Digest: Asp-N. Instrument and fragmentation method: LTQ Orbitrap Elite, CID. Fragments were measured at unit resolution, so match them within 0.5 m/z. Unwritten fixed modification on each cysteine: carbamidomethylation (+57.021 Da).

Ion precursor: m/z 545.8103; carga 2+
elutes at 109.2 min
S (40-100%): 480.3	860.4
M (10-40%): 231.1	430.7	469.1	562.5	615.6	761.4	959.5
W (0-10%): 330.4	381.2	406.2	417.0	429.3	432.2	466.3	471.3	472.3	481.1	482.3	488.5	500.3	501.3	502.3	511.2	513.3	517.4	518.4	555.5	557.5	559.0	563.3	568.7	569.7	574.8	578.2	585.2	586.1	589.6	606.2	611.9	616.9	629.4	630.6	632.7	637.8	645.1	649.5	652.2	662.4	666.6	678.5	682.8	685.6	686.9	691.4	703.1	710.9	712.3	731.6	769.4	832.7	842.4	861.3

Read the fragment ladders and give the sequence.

Neutral precursor mass: 1089.606 Da, from m/z 545.8103 at charge 2+.

y ladder from the C-terminus, baseline water + proton = 19.018:
y(n) 330.4: +311.4 = a gap (residues unknown)
y(n) 429.3: +98.9 = V
y(n) 557.5: +128.2 = K/Q
y(n) 685.6: +128.1 = K/Q
Beyond the last y ion, up to the whole peptide (MH+): 405.0 = a gap (residues unknown)

b ladder as read from the N-terminus, with a proton (1.007) as the base:
b(n) 406.2: +405.2 = a gap (residues unknown)
b(n) 662.4: +256.2 = perhaps K/Q + K/Q
b(n) 761.4: +99.0 = V
b(n) 860.4: +99.0 = V
b(n) 959.5: +99.1 = V
Subtracting water and the last b ion from MH+: 113.1 = L/I

From these steps alone: [405.2 Da](K/Q)(K/Q)VVVL. Any L could be I.

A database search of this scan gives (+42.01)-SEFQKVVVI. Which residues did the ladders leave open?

(+42.01)-SEF weighs 405.154, for the gap of 405.2.
The peptide's calculated mass is 1089.607 Da.

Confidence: 0.99
Fragment annotation: 231.1 y2 or a2; 330.4 y3; 406.2 b3; 417.0 y7^2; 429.3 y4; 430.7 b7^2; 480.3 b8^2; 557.5 y5; 662.4 b5; 685.6 y6; 761.4 b6; 860.4 b7; 861.3 b7 M+1; 959.5 b8